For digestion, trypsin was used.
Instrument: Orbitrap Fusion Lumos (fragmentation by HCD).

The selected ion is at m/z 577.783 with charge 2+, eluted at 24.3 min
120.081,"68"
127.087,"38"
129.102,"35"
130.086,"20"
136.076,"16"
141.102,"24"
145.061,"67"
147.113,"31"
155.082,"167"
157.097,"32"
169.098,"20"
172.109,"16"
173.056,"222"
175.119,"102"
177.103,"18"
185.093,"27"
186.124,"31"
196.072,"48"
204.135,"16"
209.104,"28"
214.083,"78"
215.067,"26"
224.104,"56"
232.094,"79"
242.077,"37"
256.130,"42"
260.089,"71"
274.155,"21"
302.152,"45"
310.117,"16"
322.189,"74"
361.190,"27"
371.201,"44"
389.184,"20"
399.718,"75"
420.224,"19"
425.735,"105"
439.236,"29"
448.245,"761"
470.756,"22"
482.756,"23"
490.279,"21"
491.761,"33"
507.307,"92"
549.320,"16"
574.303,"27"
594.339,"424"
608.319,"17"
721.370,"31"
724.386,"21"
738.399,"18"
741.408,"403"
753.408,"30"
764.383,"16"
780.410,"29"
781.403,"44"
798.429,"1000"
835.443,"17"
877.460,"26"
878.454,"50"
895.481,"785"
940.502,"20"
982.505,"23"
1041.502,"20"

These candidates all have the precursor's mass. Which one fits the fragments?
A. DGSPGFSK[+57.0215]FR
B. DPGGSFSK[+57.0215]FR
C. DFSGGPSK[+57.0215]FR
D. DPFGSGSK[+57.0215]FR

A: DGSPGFSK[+57.0215]FR. b and y ions matched to peaks: 13 for A, 6 for B, 4 for C and 5 for D.

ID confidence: 90%
Annotation: 120.081 [immonium F] | 127.087 [PG-CO internal] | 145.061 [a2] | 155.082 [PG internal] | 157.097 [SP-CO internal] | 173.056 [b2] | 175.119 [y1] | 185.093 [SP internal] | 232.094 [a3] | 242.077 [b3-H2O] | 260.089 [b3] | 302.152 [PGF internal] | 322.189 [y2] | 389.184 [SPGF internal] | 399.718 [y6++] | 420.224 [FSK[+57.0215] internal] | 439.236 [y7-H2O++] | 448.245 [y7++] | 482.756 [y8-H2O++] | 490.279 [y3-NH3] | 491.761 [y8++] | 507.307 [y3] | 574.303 [PGFSK[+57.0215] internal] | 594.339 [y4] | 721.370 [PGFSK[+57.0215]F internal] | 724.386 [y5-NH3] | 741.408 [y5] | 781.403 [y6-NH3] | 798.429 [y6] | 878.454 [y7-NH3] | 895.481 [y7] | 982.505 [y8]